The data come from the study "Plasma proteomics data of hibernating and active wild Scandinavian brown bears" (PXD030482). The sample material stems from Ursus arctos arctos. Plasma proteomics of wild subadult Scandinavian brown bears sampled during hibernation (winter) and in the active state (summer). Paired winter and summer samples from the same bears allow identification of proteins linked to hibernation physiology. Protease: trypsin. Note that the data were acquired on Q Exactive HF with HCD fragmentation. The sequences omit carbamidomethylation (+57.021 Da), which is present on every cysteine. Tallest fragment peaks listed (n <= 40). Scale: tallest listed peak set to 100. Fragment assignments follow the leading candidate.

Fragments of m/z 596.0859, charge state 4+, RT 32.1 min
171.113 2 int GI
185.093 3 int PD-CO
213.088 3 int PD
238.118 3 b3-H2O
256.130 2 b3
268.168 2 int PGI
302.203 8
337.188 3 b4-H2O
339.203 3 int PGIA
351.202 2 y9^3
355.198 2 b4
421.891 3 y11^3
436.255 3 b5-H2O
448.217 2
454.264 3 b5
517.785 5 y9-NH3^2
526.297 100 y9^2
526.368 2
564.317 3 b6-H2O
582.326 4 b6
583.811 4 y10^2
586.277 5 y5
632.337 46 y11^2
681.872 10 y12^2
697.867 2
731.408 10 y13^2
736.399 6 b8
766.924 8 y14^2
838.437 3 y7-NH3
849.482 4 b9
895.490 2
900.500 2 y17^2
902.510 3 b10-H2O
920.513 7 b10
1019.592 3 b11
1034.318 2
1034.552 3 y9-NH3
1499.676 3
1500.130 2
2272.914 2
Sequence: GPTVVQPGIAVVPDPVLRPCPGR
Confidence in the match: high, 99%
Molecular formula: C106H177N31O29S
Calculated mass: 2380.3049 Da
Mass error: +4.0 ppm
Explained intensity: 91%
Cleavages seen: 12 of 22
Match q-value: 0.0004
Measured neutral mass: 2380.314 Da